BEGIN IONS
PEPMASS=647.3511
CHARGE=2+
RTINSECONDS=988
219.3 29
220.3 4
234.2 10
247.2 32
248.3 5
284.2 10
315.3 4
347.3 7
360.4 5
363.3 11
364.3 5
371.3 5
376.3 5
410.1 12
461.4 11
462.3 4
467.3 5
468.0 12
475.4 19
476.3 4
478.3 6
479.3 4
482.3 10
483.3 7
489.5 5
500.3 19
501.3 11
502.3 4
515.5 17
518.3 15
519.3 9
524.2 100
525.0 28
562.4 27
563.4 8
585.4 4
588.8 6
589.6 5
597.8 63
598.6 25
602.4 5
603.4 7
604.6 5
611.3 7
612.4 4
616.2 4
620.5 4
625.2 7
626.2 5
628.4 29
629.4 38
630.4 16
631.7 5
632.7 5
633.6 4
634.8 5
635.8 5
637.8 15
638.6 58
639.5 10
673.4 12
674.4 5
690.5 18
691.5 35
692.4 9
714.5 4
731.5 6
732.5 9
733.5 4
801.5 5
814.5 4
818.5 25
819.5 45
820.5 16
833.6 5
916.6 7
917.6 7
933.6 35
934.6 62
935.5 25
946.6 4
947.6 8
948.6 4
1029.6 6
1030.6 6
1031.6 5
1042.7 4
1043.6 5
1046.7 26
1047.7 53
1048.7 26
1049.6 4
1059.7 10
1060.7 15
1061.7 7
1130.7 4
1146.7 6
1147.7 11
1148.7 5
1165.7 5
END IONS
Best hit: VFIDKQ[+0.9840]TNLSK (55%); alternatively VFIDKQTN[+0.9840]LSK (40%)
Neutral mass: 1292.688 Da
Fragment matches under the best match: y9^2 524.2, y10^2 597.8, y8 934.6, precursor-H2O^2 638.6, y9 1047.7, y7 819.5, y6 691.5, b2 247.2, a2 219.3, y5 562.4, y9 iso1 1048.7, y8 iso1 935.5, b4 475.4, y9-H2O^2 515.5, y7 iso1 820.5, b9 1060.7, y6-H2O 673.4, y8^2 468.0, y4 461.4, b10 1147.7, y2 234.2, y6 iso1 692.4, b6 732.5, b8 947.6, y5 iso1 563.4, b5 603.4, y8-NH3 917.6, y3 347.3, b9 iso1 1061.7, y8-H2O 916.6, y9-NH3 1030.6, y9-H2O 1029.6, b10 iso1 1148.7, y9-NH3 iso1 1031.6, b7 833.6, y7-H2O 801.5, b3 360.4, b9-NH3 1043.6, b6-H2O 714.5, b4 iso1 476.3, y4 iso1 462.3, b8 iso1 948.6, b9-H2O 1042.7, b10-NH3 1130.7, b6 iso1 733.5, b5-H2O 585.4

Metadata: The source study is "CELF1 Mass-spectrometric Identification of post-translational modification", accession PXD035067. The origin of the sample is Homo sapiens. Sample conditions: strain: MCF-10A; material: cells, GFP-CELF1 immunoprecipitate gel band; genotype: overexpression of GFP-tagged wild-type CELF1; extract: trypsin digest. The digesting enzyme was trypsin. Mass spectrometer: Orbitrap Fusion Lumos. Fragmentation method: CID. MS2 resolution: low (0.5 m/z tolerance).